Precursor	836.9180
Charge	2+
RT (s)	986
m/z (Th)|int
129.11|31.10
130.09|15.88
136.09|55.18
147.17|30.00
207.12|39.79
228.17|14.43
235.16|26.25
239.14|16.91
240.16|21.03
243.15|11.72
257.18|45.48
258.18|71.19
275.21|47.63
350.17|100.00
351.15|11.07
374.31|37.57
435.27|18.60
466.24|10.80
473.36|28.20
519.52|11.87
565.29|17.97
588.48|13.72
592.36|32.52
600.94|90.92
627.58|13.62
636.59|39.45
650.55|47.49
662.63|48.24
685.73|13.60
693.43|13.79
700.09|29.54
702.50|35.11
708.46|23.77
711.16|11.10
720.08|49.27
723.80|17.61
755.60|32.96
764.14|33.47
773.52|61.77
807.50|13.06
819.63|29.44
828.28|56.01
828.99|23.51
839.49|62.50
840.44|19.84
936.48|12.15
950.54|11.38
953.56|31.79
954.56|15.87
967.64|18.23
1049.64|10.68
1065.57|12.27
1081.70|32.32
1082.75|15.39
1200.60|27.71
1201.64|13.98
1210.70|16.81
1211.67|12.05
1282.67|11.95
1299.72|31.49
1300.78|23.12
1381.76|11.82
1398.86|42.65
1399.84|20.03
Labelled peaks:
y(1) 147.17
y(2) 275.21
y(3) 374.31
y(4) 473.36
y(5) 588.48
y(6) 702.50
y(7) 839.49
y(8) 967.64
y(9) 1081.70
y(10) 1210.70
y(11)^2 662.63
y(12)^2 720.08
y(13)^2 755.60
b(2) 235.16
b(3) 350.17
b(5) 592.36
b(10) 1200.60
b(10)^2 600.94
b(11) 1299.72
b(11)^2 650.55
b(12) 1398.86
b(12)^2 700.09
b(13)^2 764.14
y(1)-18 129.11
y(2)-18 257.18
y(2)-17 258.18
y(8)-17 950.54
b(8)-18 953.56
b(11)-17 1282.67
b(12)-17 1381.76
a(2) 207.12
a(4) 435.27
parent-18^2 828.28
b(3) M+1 351.15
y(7) M+1 840.44
y(9) M+1 1082.75
b(10) M+1 1201.64
y(10) M+1 1211.67
b(11) M+1 1300.78
b(12) M+1 1399.84
Top candidate: YADLENKHNDVVQK - 99%
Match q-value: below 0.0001; Protein match: Uncharacterized protein (TGME49_239300, S8GG84); Protein positions: 962-975; Stretches of unproven order: none

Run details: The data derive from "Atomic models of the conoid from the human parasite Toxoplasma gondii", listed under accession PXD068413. Sample: Toxoplasma gondii. Digestion of the proteins employed trypsin. Instrument: Orbitrap Eclipse. Fragment tolerance: 0.5 m/z.